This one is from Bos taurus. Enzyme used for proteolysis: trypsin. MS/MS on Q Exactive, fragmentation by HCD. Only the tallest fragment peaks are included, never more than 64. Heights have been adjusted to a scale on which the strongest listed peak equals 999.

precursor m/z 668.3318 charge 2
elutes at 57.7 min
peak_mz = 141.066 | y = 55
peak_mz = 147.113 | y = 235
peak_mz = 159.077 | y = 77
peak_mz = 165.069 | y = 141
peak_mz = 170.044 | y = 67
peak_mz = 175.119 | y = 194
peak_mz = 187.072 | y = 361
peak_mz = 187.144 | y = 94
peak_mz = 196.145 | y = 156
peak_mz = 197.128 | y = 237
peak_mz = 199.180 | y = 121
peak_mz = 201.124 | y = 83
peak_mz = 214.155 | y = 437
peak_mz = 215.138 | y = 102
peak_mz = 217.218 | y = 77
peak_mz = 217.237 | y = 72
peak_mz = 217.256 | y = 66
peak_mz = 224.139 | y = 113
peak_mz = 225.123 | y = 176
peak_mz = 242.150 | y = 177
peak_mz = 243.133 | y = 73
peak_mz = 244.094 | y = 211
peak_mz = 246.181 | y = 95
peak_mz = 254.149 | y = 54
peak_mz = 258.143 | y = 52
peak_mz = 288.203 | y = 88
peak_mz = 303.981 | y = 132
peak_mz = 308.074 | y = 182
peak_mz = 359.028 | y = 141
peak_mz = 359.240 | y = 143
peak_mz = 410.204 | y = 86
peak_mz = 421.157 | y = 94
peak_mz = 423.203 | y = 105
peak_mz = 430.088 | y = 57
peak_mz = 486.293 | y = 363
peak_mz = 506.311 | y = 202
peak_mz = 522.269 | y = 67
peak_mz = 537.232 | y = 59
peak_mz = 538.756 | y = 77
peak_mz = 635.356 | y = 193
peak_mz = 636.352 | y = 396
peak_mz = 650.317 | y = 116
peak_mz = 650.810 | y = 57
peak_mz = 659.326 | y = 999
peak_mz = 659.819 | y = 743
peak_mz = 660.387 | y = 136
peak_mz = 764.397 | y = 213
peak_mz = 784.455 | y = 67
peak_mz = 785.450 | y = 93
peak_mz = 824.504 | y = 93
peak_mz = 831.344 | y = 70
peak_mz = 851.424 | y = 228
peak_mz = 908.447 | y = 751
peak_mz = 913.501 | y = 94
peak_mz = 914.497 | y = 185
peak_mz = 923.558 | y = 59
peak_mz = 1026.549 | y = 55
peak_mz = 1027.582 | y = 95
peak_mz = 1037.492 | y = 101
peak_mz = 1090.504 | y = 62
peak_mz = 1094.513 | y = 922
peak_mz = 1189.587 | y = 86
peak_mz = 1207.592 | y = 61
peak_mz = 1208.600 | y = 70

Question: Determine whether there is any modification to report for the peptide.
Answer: No, none to report.

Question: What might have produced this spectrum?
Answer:
1) QLGEGSEEFALR - secure

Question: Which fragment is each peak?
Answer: 175.12 is y_1 | 288.20 is y_2 | 359.24 is y_3 | 506.31 is y_4 | 635.36 is y_5 | 764.40 is y_6 | 851.42 is y_7 | 908.45 is y_8 | 1037.49 is y_9 | 1094.51 is y_10 | 1207.59 is y_11 | 242.15 is b_2 | 538.76 is y_10-H2O 2+ | 1189.59 is y_11-H2O | 224.14 is b_2-H2O | 225.12 is b_2-NH3 | 410.20 is b_4-H2O | 214.16 is a_2 | 659.33 is precursor-H2O 2+ | 659.82 is precursor-NH3 2+ | 159.08 is int(GE-CO) | 187.07 is int(GE) | 244.09 is int(GEG) | 1208.60 is y_11 iso1
Likely interfering peptide: M(ox)C(cam)LEANIPLEK, charge 2, m/z 667.33; its peaks: 147.11 is y_1 | 308.07 is b_2 | 421.16 is b_3 | 486.29 is y_4 | 784.46 is y_7 | 913.50 is y_8